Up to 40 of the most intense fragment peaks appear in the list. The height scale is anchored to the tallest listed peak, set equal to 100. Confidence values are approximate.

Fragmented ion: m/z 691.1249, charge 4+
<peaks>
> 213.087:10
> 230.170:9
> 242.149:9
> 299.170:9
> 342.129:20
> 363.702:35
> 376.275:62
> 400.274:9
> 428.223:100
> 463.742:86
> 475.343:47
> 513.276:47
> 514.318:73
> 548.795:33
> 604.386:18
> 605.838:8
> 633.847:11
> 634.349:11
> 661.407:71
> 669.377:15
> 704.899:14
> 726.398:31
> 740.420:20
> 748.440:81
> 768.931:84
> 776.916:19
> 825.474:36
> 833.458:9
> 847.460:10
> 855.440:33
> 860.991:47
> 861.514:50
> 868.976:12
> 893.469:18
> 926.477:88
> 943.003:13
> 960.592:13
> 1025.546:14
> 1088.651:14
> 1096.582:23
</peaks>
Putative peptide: unknown

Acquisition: The analysed material came from Thermochaetoides thermophila. Conditions of this sample: strain: CGMCC 3.17990; material: mycelium; medium: CCM medium; time: 3 days growth; temperature: 30, 50 and 55 °C mixed in one TMT set; fraction: 7. The protease here was trypsin. Instrument: Q Exactive Plus, HCD.